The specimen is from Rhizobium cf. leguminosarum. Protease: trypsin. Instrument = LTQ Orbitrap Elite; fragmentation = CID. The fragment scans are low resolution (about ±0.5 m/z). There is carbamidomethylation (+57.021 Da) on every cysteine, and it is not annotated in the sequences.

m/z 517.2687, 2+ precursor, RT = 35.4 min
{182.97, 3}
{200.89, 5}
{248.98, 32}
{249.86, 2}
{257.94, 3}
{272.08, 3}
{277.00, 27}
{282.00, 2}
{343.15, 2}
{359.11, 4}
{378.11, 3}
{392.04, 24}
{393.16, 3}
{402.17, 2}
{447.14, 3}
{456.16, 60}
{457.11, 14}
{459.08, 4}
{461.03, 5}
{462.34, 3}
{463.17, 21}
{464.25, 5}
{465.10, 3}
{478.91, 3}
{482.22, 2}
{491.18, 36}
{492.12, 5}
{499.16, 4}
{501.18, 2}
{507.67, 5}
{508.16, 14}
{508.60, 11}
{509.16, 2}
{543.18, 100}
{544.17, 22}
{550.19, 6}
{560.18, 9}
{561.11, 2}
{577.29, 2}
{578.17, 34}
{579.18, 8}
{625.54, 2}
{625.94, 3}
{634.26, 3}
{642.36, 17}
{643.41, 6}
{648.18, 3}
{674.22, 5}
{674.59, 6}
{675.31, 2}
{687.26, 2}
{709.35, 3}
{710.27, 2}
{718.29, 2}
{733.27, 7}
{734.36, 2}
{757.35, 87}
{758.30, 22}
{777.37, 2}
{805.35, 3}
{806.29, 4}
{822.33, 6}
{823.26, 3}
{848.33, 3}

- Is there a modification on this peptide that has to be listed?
  No modifications to list.

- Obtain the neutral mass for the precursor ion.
  1032.523 Da; that is (m/z − 1.00728) times 2.

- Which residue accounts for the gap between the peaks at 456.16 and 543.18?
  Gap: 87.02 | Match: serine (S) | Residue mass: 87.03

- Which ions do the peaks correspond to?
  359.11 y3 +PSR, 456.16 y4 +P, 543.18 y5 +S, 642.36 y6 +V, 757.35 y7 +D, 277.00 b2 +YL, 392.04 b3 +D, 491.18 b4 +V, 578.17 b5 +S, 560.18 b5-H2O, 248.98 a2, 463.17 a4, 550.19 a5, 508.16 p-H2O++, 393.16 b3 isotope, 457.11 y4 isotope, 492.12 b4 isotope, 544.17 y5 isotope, 561.11 b5-H2O isotope, 579.18 b5 isotope, 643.41 y6 isotope, 758.30 y7 isotope

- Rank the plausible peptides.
  YLDVSPPSR, probability 99%

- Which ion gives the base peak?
  You are looking at y5 at m/z 543.18, which corresponds to the last 5 residues (SPPSR), charge 1+.